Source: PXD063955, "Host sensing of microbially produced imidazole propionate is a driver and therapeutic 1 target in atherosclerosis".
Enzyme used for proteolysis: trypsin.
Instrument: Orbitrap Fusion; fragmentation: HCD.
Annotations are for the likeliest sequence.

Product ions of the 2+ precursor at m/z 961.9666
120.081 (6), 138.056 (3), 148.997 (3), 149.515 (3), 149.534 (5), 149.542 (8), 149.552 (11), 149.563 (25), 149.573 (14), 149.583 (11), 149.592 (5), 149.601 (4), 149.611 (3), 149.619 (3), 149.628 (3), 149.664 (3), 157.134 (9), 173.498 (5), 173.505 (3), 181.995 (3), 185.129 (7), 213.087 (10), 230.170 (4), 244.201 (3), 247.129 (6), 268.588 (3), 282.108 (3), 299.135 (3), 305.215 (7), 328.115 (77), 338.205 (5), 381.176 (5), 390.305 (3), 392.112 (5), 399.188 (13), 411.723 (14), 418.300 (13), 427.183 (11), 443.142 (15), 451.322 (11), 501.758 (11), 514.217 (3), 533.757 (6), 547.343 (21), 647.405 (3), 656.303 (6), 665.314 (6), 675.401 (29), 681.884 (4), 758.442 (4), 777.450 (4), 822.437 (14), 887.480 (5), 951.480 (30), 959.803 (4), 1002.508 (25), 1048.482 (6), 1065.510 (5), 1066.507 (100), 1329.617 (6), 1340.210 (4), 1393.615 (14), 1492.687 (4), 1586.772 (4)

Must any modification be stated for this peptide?
Yes. Present: a TMTpro tag on the N-terminus and oxidation on M4.

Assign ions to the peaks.
247.129 y2 +LD, 418.300 b1 +[TMTpro]-L, 547.343 b2 +E, 675.401 b3 +Q, 822.437 b4 +M[Oxidation], 951.480 b5 +E, 1066.507 b6 +D, 1393.615 b9 +PDD, 1492.687 b10 +V, 758.442 b4-CH4SO, 887.480 b5-CH4SO, 1002.508 b6-CH4SO, 1329.617 b9-CH4SO, 390.305 a1, 647.405 a3, 328.115 DPD internal, 392.112 M[Oxidation]ED internal, 427.183 PDDV internal, 443.142 DPDD internal, 305.215 cleaved tag

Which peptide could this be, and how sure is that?
[TMTpro]-LEQM[Oxidation]EDPDDVIALD
Confidence: confident, 99%

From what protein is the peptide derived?
SUMO-activating enzyme subunit 2 (Uba2, Q9Z1F9), residues 625 to 638.

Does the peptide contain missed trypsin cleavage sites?
It has none.

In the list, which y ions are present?
y2.